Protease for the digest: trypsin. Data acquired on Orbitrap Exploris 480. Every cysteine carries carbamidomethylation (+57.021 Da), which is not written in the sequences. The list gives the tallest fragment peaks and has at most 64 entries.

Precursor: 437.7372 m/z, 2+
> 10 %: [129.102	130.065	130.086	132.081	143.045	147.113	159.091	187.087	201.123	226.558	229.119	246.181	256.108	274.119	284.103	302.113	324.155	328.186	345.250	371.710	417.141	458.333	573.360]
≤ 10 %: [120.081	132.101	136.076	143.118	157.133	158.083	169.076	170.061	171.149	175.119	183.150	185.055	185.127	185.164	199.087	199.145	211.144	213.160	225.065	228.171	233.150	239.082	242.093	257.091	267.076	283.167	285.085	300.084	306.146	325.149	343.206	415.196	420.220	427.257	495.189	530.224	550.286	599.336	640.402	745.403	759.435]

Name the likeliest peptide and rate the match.
DWDLVVK
Match confidence: 0.99

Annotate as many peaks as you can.
274.119 a2; 573.360 y5; 246.181 y2; 147.113 y1; 229.119 internal DL; 328.186 internal DLV; 129.102 y1-H2O; 130.086 y1-NH3; 302.113 b2; 284.103 b2-H2O; 458.333 y4; 159.091 imm. W; 345.250 y3; 417.141 b3; 371.710 y6-NH3^2; 201.123 internal DL-CO; 213.160 internal LV; 228.171 y2-H2O; 427.257 internal DLVV; 185.164 internal LV-CO; 171.149 internal VV-CO; 199.145 internal VV; 759.435 y6; 530.224 b4; 415.196 internal WDL